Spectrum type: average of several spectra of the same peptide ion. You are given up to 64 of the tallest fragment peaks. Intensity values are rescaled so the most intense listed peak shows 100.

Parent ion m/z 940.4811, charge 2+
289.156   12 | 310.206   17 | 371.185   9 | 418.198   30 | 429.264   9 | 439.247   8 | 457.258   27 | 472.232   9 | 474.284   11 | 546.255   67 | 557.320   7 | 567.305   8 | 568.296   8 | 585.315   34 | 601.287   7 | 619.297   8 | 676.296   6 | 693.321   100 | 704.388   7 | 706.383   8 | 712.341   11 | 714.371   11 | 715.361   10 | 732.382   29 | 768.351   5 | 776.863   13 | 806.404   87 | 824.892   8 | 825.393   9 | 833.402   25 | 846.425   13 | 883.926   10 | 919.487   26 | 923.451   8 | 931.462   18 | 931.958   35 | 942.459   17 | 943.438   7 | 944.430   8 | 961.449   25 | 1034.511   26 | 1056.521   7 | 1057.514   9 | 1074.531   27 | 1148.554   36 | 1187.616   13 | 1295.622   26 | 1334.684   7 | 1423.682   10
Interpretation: ITLEQFNDILFQENR (0.99)
Chemical formula: C84H130N22O27
Calculated mass: 1878.9476 Da
Matched intensity: 93%
Residues whose order the peaks leave open: N14-R15
Matched peaks: 289.156 -> y2, 310.206 -> b3-H2O, 371.185 -> int LEQ, 418.198 -> y3, 429.264 -> a4, 439.247 -> b4-H2O, 457.258 -> b4, 472.232 -> int TLEQ, 546.255 -> y4, 557.320 -> a5, 567.305 -> b5-H2O, 585.315 -> b5, 676.296 -> y5-NH3, 693.321 -> y5, 704.388 -> a6, 712.341 -> y11 2+, 714.371 -> b6-H2O, 715.361 -> b6-NH3, 732.382 -> b6, 768.351 -> y12-NH3 2+, 776.863 -> y12 2+, 806.404 -> y6, 824.892 -> y13-NH3 2+, 825.393 -> y13-NH3 2+ isotope, 833.402 -> y13 2+, 846.425 -> b7, 883.926 -> y14 2+, 919.487 -> y7, 931.462 -> precursor-H2O 2+, 931.958 -> precursor-NH3 2+, 943.438 -> b8-H2O, 944.430 -> b8-NH3, 961.449 -> b8, 1034.511 -> y8, 1056.521 -> b9-H2O, 1057.514 -> b9-NH3, 1074.531 -> b9, 1148.554 -> y9, 1187.616 -> b10, 1295.622 -> y10, 1334.684 -> b11, 1423.682 -> y11

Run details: Sample organism: Zea mays. How were the ions fragmented? By CID.